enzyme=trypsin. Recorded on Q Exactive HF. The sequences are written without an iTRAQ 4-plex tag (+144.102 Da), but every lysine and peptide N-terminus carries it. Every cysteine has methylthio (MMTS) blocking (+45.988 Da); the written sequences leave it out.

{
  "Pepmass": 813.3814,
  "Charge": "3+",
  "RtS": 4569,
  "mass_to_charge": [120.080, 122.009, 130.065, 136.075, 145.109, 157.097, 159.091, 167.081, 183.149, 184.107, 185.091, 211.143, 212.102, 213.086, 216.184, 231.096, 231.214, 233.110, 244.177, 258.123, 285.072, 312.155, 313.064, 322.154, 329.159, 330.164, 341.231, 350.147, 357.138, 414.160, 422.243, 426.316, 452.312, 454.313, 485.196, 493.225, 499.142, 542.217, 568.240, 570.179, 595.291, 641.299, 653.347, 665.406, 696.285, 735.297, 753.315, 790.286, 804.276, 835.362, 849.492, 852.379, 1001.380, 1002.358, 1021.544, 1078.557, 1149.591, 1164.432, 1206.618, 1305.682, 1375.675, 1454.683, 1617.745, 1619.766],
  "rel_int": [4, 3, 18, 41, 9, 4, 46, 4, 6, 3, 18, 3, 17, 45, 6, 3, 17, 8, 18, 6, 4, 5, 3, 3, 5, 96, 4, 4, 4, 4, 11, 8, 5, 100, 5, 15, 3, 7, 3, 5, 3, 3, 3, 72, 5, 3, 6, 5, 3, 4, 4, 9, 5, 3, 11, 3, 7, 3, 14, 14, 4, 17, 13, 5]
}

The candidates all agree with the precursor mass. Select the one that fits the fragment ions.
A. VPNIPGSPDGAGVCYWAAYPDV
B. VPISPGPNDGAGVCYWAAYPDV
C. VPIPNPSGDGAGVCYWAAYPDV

C - VPIPNPSGDGAGVCYWAAYPDV.

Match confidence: 99%
Fragment annotation:
233.110 y2
330.164 y3
493.225 y4
244.177 b1
341.231 b2
454.313 b3
665.406 b5
849.492 b7
1021.544 b9
1078.557 b10
1149.591 b11
1206.618 b12
1305.682 b13
1454.683 b14
1617.745 b15
312.155 y3-H2O
216.184 a1
426.316 a3
157.097 GV internal
167.081 PS-H2O internal
183.149 PI-CO internal
184.107 PN-CO internal
185.091 PS internal
211.143 PI internal
212.102 PN internal
213.086 PD internal
258.123 WA internal
285.072 CY-CO internal
313.064 CY internal
322.154 YW-CO internal
329.159 WAA internal
350.147 YW internal
357.138 PSGD internal
414.160 PSGDG internal
485.196 PSGDGA internal
499.142 CYW internal
570.179 CYWA internal
136.075 immonium Y
159.091 immonium W
145.109 cleaved tag